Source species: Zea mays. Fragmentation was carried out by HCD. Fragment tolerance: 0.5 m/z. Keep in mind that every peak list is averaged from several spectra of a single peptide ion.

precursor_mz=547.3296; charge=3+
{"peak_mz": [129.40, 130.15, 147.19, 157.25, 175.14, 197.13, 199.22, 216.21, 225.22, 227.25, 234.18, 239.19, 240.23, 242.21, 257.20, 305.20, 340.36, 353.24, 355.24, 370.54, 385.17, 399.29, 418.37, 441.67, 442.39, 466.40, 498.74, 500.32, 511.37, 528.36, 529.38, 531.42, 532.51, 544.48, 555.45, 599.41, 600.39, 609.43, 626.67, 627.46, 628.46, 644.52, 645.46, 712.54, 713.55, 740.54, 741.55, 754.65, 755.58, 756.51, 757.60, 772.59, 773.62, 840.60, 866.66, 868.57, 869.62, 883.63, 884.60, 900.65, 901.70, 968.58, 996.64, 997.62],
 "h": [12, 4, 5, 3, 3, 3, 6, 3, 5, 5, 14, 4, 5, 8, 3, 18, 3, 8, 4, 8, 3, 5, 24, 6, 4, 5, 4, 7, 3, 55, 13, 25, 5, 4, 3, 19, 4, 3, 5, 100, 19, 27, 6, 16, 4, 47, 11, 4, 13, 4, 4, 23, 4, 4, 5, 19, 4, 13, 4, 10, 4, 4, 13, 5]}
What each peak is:
147.19  y1
234.18  y2
305.20  y3
418.37  y4
531.42  y5
644.52  y6
772.59  y7
900.65  y8
399.29  b3
528.36  b4
627.46  b5
740.54  b6
868.57  b7
996.64  b8
555.45  b9++
216.21  y2-H2O
755.58  y7-NH3
883.63  y8-NH3
511.37  b4-NH3
609.43  b5-H2O
242.21  a2
500.32  a4
599.41  a5
712.54  a6
529.38  b4 isotope
532.51  y5 isotope
628.46  b5 isotope
645.46  y6 isotope
741.55  b6 isotope
756.51  y7-NH3 isotope
773.62  y7 isotope
869.62  b7 isotope
884.60  y8-NH3 isotope
901.70  y8 isotope
997.62  b8 isotope
Possible peptides: {"RLEEVLQQLILASK": "secure"}
Modified residues: none | Monoisotopic mass: 1638.9669 Da | Matched intensity: 80% | Cleavages seen: 11 of 13